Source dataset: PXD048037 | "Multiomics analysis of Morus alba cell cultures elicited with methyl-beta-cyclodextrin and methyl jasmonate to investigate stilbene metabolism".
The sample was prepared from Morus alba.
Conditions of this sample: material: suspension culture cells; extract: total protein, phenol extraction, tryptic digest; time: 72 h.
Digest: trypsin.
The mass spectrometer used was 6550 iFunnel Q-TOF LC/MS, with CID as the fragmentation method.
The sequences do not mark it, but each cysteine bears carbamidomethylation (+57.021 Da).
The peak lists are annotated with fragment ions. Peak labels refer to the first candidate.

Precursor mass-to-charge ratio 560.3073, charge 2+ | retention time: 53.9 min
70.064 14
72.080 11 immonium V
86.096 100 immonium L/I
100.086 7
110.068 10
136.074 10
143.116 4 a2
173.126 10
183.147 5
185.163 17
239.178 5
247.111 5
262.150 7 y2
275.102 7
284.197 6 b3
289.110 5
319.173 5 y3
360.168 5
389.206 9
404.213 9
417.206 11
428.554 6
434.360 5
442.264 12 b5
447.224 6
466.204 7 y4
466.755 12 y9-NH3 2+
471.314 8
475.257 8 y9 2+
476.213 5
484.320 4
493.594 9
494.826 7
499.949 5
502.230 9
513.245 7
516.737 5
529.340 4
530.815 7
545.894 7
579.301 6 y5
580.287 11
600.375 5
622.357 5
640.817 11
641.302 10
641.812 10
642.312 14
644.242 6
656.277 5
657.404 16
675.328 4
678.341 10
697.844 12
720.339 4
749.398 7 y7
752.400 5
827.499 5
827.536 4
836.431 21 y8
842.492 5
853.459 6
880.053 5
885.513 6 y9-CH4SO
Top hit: LGLSAVIM(ox)GSR, 90%
Precursor mass error: -10.5 ppm; Explained intensity: 36%; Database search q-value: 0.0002; Precursor neutral mass: 1118.600 Da; Order taken from the database: L1-G2, S10-R11